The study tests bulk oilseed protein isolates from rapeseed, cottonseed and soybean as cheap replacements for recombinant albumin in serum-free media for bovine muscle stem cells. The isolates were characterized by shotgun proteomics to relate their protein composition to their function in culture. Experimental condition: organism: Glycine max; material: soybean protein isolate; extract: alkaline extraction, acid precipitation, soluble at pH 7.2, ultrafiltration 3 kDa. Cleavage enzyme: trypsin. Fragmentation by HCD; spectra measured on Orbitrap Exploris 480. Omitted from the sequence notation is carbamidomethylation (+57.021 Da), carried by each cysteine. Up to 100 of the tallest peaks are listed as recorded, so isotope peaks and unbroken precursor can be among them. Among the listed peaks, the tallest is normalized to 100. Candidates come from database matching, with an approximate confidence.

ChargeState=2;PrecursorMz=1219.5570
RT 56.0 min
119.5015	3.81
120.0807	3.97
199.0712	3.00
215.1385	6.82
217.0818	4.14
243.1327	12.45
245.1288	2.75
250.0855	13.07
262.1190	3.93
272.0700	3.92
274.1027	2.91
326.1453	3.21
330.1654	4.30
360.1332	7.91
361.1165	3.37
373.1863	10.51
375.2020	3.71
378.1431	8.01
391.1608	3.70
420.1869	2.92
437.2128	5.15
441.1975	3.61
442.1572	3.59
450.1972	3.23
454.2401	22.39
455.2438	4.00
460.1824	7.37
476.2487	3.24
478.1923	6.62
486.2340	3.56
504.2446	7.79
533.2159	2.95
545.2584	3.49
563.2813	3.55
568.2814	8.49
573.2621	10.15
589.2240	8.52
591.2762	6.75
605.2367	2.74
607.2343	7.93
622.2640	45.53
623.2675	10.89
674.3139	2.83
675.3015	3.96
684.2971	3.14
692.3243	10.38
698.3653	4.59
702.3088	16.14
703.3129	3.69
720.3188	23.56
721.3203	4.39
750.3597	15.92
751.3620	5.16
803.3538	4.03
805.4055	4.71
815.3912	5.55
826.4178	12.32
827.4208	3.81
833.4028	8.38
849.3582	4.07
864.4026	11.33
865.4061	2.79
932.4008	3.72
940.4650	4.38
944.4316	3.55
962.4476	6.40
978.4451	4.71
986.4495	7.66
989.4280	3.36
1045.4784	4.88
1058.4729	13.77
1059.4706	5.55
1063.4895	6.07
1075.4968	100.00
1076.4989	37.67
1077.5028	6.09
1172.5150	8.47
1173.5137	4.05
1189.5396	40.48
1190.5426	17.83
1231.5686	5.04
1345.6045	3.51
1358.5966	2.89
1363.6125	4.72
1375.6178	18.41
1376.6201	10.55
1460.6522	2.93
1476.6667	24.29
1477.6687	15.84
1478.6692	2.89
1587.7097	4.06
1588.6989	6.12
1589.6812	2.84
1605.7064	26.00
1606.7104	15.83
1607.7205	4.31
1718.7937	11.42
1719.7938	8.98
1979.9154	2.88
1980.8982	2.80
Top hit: IESEGGFIETWNPNNKPFQCA
Confidence: confident
PTMs: only the fixed ones | Mass error: -0.6 ppm | Share of listed intensity explained: 82% | Backbone bonds with an ion: 15 of 20 | Observed mass: 2437.099 Da | Order not shown by the fragments: I1-E2, G5-F7, P17-F18, C20-A21
Matched peaks:
120.0807: imm. F
199.0712: int. ES-H2O
215.1385: a2
217.0818: int. ES
243.1327: b2
245.1288: int. PF
250.0855: y2
262.1190: int. GGF
274.1027: int. SEG
326.1453: int. NPN
330.1654: b3
360.1332: y3-H2O
361.1165: y3-NH3
373.1863: int. PFQ
375.2020: int. GGFI
378.1431: y3
391.1608: int. EGGF
441.1975: b4-H2O
454.2401: int. PNNK
455.2438: int. PNNK 13C
533.2159: int. PFQC
605.2367: y5-NH3
622.2640: y5
623.2675: y5 13C
692.3243: a7
698.3653: int. PNNKPF
702.3088: b7-H2O
703.3129: b7-H2O 13C
720.3188: b7
721.3203: b7 13C
750.3597: y6
751.3620: y6 13C
803.3538: y13^2
805.4055: a8
815.3912: b8-H2O
833.4028: b8
864.4026: y7
865.4061: y7 13C
944.4316: b9-H2O
962.4476: b9
978.4451: y8
1045.4784: b10-H2O
1058.4729: y9-NH3
1059.4706: y9-NH3 13C
1063.4895: b10
1075.4968: y9
1076.4989: y9 13C
1077.5028: y9 13C2
1172.5150: y10-NH3
1173.5137: y10-NH3 13C
1189.5396: y10
1190.5426: y10 13C
1231.5686: b11-H2O
1345.6045: b12-H2O
1358.5966: y11-NH3
1363.6125: b12
1375.6178: y11
1376.6201: y11 13C
1476.6667: y12
1477.6687: y12 13C
1478.6692: y12 13C2
1587.7097: y13-H2O
1605.7064: y13
1606.7104: y13 13C
1607.7205: y13 13C2
1718.7937: y14
1719.7938: y14 13C
1979.9154: y17